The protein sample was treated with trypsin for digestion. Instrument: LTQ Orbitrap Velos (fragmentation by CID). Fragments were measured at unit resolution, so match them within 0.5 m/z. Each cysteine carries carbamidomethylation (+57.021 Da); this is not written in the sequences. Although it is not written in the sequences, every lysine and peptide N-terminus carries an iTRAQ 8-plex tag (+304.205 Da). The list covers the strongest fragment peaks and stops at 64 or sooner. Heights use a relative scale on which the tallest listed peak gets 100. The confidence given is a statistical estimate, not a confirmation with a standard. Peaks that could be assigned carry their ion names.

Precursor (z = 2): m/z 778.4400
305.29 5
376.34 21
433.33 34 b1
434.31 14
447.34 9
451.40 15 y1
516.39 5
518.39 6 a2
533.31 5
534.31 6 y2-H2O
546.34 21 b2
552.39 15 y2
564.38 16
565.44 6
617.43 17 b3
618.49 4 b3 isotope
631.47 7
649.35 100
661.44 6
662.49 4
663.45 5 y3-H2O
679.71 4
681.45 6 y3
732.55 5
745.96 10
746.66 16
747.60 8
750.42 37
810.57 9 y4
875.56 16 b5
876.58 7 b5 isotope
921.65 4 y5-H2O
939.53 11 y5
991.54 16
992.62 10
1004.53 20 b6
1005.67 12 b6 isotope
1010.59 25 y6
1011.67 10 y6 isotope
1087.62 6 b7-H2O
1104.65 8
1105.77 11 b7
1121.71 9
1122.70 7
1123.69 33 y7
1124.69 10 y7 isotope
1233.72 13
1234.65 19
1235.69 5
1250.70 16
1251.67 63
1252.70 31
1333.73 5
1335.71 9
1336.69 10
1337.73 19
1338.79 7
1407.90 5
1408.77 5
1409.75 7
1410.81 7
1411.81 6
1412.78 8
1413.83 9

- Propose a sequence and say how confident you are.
  QLAEEETK
Confidence in the match: firm
Could also be: n/a